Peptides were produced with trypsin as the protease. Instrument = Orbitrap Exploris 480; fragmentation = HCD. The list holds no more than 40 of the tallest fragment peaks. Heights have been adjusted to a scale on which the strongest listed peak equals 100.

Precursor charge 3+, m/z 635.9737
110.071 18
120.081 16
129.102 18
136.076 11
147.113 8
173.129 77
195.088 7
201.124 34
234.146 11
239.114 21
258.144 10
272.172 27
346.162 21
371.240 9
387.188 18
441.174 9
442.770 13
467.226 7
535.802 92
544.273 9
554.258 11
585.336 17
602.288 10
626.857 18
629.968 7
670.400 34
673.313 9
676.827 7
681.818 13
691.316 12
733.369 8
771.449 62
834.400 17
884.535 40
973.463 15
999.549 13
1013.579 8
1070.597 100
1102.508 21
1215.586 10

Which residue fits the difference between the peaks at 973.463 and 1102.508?
The peaks are 129.045 apart, matching glutamate (E) with residue mass 129.043.

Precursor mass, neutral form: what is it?
1904.899 Da, the result of (m/z minus 1.00728) times 3.

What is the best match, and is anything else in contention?
THSDIHIETAQEFYSK - high

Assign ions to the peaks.
y1 = 147.113, y2 = 234.146, y4 = 544.273, y8 = 973.463, y9 = 1102.508, y10 = 1215.586, y11^2+ = 676.827, y12^2+ = 733.369, y14^2+ = 834.400, y15^3+ = 602.288, b2 = 239.114, b4 = 441.174, b5 = 554.258, b6 = 691.316, b6^2+ = 346.162, b8^2+ = 467.226, b12^2+ = 681.818, y1-18 = 129.102, p-18^3+ = 629.968, imm(H) = 110.071, imm(F) = 120.081, imm(Y) = 136.076